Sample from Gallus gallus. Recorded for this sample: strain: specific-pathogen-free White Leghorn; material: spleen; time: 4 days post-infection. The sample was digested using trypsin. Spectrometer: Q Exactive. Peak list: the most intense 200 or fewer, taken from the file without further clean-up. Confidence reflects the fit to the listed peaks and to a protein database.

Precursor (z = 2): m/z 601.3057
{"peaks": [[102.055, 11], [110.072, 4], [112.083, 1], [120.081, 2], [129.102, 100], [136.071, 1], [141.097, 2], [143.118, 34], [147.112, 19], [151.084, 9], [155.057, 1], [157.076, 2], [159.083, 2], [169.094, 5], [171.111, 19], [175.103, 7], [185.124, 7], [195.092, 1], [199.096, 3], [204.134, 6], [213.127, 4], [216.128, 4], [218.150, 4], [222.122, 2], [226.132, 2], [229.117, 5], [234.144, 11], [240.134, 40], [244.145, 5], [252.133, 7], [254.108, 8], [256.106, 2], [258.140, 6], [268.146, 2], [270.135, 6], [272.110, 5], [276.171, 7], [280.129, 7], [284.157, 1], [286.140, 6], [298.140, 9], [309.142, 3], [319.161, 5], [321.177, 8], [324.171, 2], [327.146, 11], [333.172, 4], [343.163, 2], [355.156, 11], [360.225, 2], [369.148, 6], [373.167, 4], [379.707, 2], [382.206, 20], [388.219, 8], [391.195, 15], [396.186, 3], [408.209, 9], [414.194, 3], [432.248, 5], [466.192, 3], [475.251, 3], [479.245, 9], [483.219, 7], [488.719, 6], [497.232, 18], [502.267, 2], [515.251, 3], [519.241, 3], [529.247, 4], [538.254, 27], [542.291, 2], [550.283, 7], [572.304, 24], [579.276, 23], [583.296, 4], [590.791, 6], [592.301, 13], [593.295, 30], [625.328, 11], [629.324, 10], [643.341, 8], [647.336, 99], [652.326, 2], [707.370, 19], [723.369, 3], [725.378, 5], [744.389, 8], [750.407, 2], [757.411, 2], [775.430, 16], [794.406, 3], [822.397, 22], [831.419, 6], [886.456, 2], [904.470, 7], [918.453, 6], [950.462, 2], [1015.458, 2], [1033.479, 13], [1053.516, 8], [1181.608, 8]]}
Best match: [-17.0265]-QSVEKPAASSSK (0.99)
PTMs: cyclisation to pyroglutamate on the N-terminus; Formula: C50H84N14O20; Theoretical neutral mass: 1200.5986 Da; Species: Gallus gallus; Order not shown by the fragments: Q1-V3
Peak annotations: 147.112 y1, 234.144 y2, 321.177 y3, 408.209 y4, 479.245 y5, 550.283 y6, 647.336 y7, 324.171 y7 2+, 775.430 y8, 388.219 y8 2+, 904.470 y9, 298.140 b3, 652.326 b6, 723.369 b7, 794.406 b8, 129.102 y1-H2O, 629.324 y7-H2O, 757.411 y8-H2O, 379.707 y8-NH3 2+, 886.456 y9-H2O, 280.129 b3-H2O, 538.254 b5-NH3, 950.462 b10-H2O, 519.241 b11-H2O 2+, 592.301 precursor-H2O 2+, 240.134 int. PAA, 102.055 immonium E